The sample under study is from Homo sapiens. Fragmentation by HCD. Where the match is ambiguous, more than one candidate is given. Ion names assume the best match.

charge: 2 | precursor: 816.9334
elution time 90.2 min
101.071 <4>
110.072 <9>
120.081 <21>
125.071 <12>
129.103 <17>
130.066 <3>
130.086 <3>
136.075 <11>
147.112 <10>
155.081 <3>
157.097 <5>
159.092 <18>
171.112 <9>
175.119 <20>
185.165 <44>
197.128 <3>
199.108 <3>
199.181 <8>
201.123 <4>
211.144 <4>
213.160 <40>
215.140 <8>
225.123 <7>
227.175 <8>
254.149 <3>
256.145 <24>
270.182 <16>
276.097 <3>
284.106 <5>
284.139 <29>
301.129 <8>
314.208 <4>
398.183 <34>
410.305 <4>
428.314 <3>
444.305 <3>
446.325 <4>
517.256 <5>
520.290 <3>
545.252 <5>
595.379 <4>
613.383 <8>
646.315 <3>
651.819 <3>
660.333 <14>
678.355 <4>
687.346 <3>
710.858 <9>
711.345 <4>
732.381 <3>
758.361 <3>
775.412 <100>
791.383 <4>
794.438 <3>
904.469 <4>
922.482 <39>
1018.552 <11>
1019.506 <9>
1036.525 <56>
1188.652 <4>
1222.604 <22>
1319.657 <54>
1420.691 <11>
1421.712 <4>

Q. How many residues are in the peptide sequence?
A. Residues: 14.

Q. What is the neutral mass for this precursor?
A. Computed: 1631.852 Da. Method: (m/z − 1.00728) × 2.

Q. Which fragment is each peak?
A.
- y_1, 175.119
- y_4, 520.290
- y_6, 678.355
- y_7, 775.412
- y_8, 922.482
- y_9, 1036.525
- y_10, 1222.604
- y_11, 1319.657
- y_11^2, 660.333
- y_12^2, 710.858
- b_2, 213.160
- b_3, 314.208
- y_8-H2O, 904.469
- y_9-NH3, 1019.506
- y_11-NH3^2, 651.819
- a_2, 185.165
- int TP-CO, 171.112
- int IT-H2O, 197.128
- int TP, 199.108
- int IT, 215.140
- int PW-CO, 256.145
- int PW, 284.139
- int WN, 301.129
- int PWN, 398.183
- int PWNF, 545.252
- Imm-F, 120.081
- Imm-W, 159.092

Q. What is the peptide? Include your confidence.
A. VITPWNFPSAMITR, probability 99%